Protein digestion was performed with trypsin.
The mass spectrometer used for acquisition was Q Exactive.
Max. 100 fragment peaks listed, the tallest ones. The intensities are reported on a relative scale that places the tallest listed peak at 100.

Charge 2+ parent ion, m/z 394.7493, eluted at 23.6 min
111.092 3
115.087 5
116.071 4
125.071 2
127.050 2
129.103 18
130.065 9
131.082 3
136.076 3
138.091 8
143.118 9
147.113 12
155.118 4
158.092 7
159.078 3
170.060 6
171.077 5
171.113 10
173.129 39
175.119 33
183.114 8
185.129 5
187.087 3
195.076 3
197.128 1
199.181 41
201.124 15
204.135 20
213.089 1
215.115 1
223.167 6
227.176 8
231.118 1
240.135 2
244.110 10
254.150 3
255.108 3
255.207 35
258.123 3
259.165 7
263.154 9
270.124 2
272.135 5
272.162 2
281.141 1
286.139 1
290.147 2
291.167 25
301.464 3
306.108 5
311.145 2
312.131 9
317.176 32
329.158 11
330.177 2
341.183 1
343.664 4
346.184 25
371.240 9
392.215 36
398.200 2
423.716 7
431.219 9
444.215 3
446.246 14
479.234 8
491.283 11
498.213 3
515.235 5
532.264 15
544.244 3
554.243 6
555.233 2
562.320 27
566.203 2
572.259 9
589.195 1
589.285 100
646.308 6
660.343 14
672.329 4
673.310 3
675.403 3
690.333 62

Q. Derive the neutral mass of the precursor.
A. 787.484 Da, i.e. (m/z − 1.00728) × 2.

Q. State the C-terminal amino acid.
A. It is lysine (K).

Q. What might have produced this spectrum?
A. IIAVTSGK - firm, 99%

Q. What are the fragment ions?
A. 129.10 -> y1-H2O; 147.11 -> y1; 199.18 -> a2; 204.14 -> y2; 227.18 -> b2; 254.15 -> internal AVT-H2O; 272.16 -> internal AVT; 291.17 -> y3; 392.22 -> y4; 491.28 -> y5; 562.32 -> y6; 675.40 -> y7
Another precursor seems to contribute: VTGWGNR/2 at m/z 395.21, with 175.12 -> y1; 201.12 -> b2; 346.18 -> y3; 532.26 -> y4; 589.29 -> y5; 690.33 -> y6